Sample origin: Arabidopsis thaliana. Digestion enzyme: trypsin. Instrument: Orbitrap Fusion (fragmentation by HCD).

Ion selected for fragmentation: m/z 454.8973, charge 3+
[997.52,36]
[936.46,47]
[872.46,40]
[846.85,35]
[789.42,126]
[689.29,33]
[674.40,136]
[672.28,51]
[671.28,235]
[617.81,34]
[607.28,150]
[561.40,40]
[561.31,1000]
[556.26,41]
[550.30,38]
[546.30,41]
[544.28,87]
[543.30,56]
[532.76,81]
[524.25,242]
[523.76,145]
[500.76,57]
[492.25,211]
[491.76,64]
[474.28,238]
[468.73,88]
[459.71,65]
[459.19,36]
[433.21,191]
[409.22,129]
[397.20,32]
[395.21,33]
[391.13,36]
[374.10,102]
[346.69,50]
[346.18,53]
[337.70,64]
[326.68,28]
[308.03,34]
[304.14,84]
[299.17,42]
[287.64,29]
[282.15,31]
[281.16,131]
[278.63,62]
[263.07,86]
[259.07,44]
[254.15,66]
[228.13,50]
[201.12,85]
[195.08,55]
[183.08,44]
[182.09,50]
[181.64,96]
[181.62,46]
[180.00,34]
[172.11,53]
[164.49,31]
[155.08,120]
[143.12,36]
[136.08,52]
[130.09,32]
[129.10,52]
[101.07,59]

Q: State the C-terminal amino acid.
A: K, lysine.

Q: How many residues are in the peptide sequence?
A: It contains 12 residues.

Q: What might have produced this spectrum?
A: QAVQM(+15.99)DISGNRK
Chance of being right: 99%

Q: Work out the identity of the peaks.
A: y4 (474.28) | y5 (561.31) | y5^2 (281.16) | y6 (674.40) | y6^2 (337.70) | y7 (789.42) | y7^2 (395.21) | y8 (936.46) | y8^2 (468.73) | y9^2 (532.76) | y11^2 (617.81) | b3 (299.17) | b6 (689.29) | y1-H2O (129.10) | y1-NH3 (130.09) | y5-H2O (543.30) | y5-NH3 (544.28) | y8-CH4SO (872.46) | y9-CH4SO^2 (500.76) | y9-H2O^2 (523.76) | y9-NH3^2 (524.25) | b2-H2O (182.09) | b2-NH3 (183.08) | b3-NH3 (282.15) | b4-H2O (409.22) | b5-H2O (556.26) | b6-H2O (671.28) | b6-NH3 (672.28) | a1 (101.07) | a2 (172.11) | internal IS (201.12) | internal VQ (228.13) | internal M(+15.99)D (263.07) | internal QM(+15.99)D (391.13)

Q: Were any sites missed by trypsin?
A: 1 in total, after R11.